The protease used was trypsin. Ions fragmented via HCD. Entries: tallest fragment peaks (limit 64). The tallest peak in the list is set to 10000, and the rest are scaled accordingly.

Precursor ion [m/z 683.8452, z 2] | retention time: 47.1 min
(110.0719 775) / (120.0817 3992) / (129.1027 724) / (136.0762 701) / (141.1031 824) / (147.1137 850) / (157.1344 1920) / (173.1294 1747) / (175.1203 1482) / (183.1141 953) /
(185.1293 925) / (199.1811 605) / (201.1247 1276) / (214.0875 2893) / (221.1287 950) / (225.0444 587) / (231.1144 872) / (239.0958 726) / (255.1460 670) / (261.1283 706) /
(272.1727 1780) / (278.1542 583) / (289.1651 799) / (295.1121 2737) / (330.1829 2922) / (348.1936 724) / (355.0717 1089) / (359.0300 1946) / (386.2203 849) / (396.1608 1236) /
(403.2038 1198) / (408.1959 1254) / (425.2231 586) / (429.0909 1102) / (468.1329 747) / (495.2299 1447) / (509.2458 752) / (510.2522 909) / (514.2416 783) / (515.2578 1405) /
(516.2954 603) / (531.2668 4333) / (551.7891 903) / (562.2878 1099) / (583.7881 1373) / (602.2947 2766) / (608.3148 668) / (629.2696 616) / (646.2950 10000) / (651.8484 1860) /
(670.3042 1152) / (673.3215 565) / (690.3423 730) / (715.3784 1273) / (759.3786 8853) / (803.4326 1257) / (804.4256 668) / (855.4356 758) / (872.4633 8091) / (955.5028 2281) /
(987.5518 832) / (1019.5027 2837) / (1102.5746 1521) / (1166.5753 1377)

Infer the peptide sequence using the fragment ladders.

The precursor m/z of 683.8452 at charge 2+ translates to a neutral mass of 1365.676 Da.

y series | from C-terminus | start H2O + H+ (19.018):
y1 175.1203: +156.1025 = R
y2 289.1651: +114.0448 = N
y3 403.2038: +114.0387 = N
y4 531.2668: +128.0630 = Q
y5 646.2950: +115.0282 = D
y6 759.3786: +113.0836 = L/I
y7 872.4633: +113.0847 = L/I
y8 1019.5027: +147.0394 = M(+15.99)
y9 1166.5753: +147.0726 = F
Delta (MH+ - last y): 200.11 = maybe L/I + S, or T + V; order not shown

b ladder, starting at 1.007 for a proton, read from the N-terminus:
b2 201.1247: +200.1174 = maybe L/I + S, or T + V; order not shown
b3 348.1936: +147.0689 = F
b4 495.2299: +147.0363 = M(+15.99)
b5 608.3148: +113.0849 = L/I

The steps fix [200.1174]FM(ox)LLDQNNR, where a mass stands for residues that they leave open. Any L could be I.

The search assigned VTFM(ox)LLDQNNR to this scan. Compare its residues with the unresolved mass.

Gap 200.1174 -> VT (200.116)
Its calculated mass is 1365.671 Da, and the precursor gives 1365.676.

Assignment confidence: 99%
Peak annotations: imm F at 120.0817 | a2 at 173.1294 | y1 at 175.1203 | b2-H2O at 183.1141 | b2 at 201.1247 | internal-M(ox)L at 261.1283 | y2 at 289.1651 | internal-FM(ox) at 295.1121 | b3-H2O at 330.1829 | b3 at 348.1936 | internal-TFM(ox) at 396.1608 | y3 at 403.2038 | internal-FM(ox)L at 408.1959 | b4 at 495.2299 | internal-TFM(ox)L at 509.2458 | y8 2+ at 510.2522 | y4-NH3 at 514.2416 | y4 at 531.2668 | y9-CH4SO 2+ at 551.7891 | y9 2+ at 583.7881 | b5 at 608.3148 | y5-NH3 at 629.2696 | y5 at 646.2950 | p-CH4SO 2+ at 651.8484 | y6 at 759.3786 | y7-NH3 at 855.4356 | y7 at 872.4633 | y8-CH4SO at 955.5028 | y8 at 1019.5027 | y9-CH4SO at 1102.5746 | y9 at 1166.5753